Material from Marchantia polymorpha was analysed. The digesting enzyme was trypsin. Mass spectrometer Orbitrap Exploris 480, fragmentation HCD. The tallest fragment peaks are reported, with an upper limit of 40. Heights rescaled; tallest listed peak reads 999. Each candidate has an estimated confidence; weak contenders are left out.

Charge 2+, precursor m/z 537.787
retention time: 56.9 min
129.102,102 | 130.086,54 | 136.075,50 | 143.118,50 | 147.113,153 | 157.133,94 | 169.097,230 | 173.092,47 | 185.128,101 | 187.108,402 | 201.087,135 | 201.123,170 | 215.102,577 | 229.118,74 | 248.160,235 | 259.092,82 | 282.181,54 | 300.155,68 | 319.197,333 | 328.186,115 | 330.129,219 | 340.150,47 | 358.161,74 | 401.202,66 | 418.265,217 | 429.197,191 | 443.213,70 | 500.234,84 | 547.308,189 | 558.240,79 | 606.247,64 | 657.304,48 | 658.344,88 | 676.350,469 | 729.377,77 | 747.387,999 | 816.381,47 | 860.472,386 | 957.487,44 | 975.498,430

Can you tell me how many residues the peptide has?
Peptide length = 10 residues.

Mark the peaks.
y1 +K at 147.113; y2 +T at 248.160; y3 +A at 319.197; y4 +V at 418.265; y5 +E at 547.308; y6 +E at 676.350; y7 +A at 747.387; y8 +I at 860.472; y9 +D at 975.498; b2 +VD at 215.102; b3 +I at 328.186; b6 +AEE at 657.304; y1-H2O at 129.102; y1-NH3 at 130.086; y6-H2O at 658.344; y7-H2O at 729.377; y9-H2O at 957.487; a2 at 187.108; int IA-CO at 157.133; int AT at 173.092; int IA at 185.128; int AE at 201.087; int DI-CO at 201.123; int DI at 229.118; int EE at 259.092; int DIA at 300.155; int AEE at 330.129; int EEV-H2O at 340.150; int EEV at 358.161; int EVAT at 401.202; int DIAE at 429.197; int IAEE at 443.213

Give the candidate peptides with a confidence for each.
VDIAEEVATK (confidence 99%)

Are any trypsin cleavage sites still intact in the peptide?
Zero missed sites.

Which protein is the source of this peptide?
RCK N-terminal domain-containing protein (MARPO_0055s0072, A0A2R6WVD4), residues 559 to 568.

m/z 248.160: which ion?
The ion y2 accounts for m/z 248.160: the last 2 residues (TK), charge 1+.